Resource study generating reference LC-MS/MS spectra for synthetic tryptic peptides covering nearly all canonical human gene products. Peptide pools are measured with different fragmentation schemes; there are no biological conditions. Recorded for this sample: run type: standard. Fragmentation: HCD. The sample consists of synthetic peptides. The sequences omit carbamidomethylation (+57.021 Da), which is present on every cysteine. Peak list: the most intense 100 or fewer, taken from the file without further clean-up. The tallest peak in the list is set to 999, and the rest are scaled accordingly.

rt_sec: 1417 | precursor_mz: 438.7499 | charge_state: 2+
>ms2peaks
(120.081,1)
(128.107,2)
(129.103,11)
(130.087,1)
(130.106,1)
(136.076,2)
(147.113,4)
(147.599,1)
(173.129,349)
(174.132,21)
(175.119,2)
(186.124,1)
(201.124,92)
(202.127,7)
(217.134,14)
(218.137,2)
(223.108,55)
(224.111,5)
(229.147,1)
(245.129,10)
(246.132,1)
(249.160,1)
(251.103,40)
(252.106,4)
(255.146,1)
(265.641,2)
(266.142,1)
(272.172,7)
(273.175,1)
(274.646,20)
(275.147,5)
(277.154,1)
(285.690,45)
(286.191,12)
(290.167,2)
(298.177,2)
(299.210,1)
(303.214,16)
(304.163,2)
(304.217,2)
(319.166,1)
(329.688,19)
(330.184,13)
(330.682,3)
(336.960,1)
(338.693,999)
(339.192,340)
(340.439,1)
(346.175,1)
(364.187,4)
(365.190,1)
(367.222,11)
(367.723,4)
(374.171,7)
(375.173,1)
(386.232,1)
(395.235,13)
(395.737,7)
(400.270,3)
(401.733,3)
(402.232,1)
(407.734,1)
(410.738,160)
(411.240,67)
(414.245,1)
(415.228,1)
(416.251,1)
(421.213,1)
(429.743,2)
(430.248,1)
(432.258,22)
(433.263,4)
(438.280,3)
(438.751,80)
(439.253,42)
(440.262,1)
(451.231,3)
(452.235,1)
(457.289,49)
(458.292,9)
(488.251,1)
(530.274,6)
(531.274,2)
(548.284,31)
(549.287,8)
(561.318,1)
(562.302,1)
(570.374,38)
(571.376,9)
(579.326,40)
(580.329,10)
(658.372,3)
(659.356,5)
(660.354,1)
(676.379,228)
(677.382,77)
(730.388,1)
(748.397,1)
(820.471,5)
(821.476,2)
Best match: SLPFERK
Estimated confidence: very strong, 99%
Modified residues: none
Chemical formula: C40H65N11O11
Calculated mass: 875.4865 Da
Precursor mass error: -1.4 ppm
Intensity explained: 80%
Cleavages seen: 6 of 6
Peak annotations:
| m/z | ion |
|---|---|
| 120.081 | imm F |
| 129.103 | y1-18 |
| 130.087 | y1-17 |
| 130.106 | y1-18 iso1 |
| 147.113 | y1 |
| 173.129 | a2 |
| 174.132 | a2 iso1 |
| 201.124 | b2 |
| 202.127 | b2 iso1 |
| 217.134 | internal PF-28 |
| 218.137 | internal PF-28 iso1 |
| 245.129 | internal PF |
| 246.132 | internal PF iso1 |
| 290.167 | y4^2+ |
| 298.177 | b3 |
| 303.214 | y2 |
| 304.217 | y2 iso1 |
| 329.688 | y5-18^2+ |
| 330.184 | y5-17^2+ |
| 338.693 | y5^2+ |
| 339.192 | y5^2+ iso1 |
| 374.171 | internal PFE |
| 375.173 | internal PFE iso1 |
| 386.232 | y6-18^2+ |
| 395.235 | y6^2+ |
| 395.737 | y6^2+ iso1 |
| 414.245 | y3-18 |
| 415.228 | y3-17 |
| 429.743 | parent-18^2+ |
| 430.248 | parent-18^2+ iso1 |
| 432.258 | y3 |
| 433.263 | y3 iso1 |
| 438.751 | parent^2+ |
| 439.253 | parent^2+ iso1 |
| 530.274 | internal PFER |
| 531.274 | internal PFER iso1 |
| 561.318 | y4-18 |
| 562.302 | y4-17 |
| 579.326 | y4 |
| 580.329 | y4 iso1 |
| 658.372 | y5-18 |
| 659.356 | y5-17 |
| 660.354 | y5-17 iso1 |
| 676.379 | y5 |
| 677.382 | y5 iso1 |
| 730.388 | b6 |